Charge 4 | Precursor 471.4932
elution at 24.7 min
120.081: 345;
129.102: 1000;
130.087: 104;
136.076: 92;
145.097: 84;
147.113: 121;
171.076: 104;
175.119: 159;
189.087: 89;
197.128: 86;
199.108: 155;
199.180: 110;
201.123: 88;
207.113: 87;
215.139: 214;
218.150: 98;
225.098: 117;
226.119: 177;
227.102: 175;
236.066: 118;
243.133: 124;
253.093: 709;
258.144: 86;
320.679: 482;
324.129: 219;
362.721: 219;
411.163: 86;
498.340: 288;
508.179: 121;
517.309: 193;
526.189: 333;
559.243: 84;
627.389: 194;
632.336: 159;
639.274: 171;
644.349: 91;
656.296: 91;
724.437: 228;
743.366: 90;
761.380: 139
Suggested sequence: DHASDIKELIEDGNKAK - 0.99
Monoisotopic mass: 1881.9432 Da; Precursor error: +0.3 ppm; Intensity explained: 49%; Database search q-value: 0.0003; Measured neutral mass: 1881.944 Da
Annotation: [(129.102, "y1-H2O"), (130.087, "y1-NH3"), (147.113, "y1"), (201.123, "y2-NH3"), (218.150, "y2"), (225.098, "a2"), (253.093, "b2"), (324.129, "b3"), (411.163, "b4"), (508.179, "b5-H2O"), (517.309, "y5"), (526.189, "b5"), (632.336, "y6"), (639.274, "b6"), (743.366, "y7-H2O"), (761.380, "y7")]

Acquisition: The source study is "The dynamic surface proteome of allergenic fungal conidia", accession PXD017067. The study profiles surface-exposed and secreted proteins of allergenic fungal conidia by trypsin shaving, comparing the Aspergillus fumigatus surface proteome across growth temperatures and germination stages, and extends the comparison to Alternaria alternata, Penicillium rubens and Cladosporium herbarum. Experimental condition: organism: Alternaria alternata; material: resting conidia. Digestion protease: trypsin. Data were collected on Q Exactive.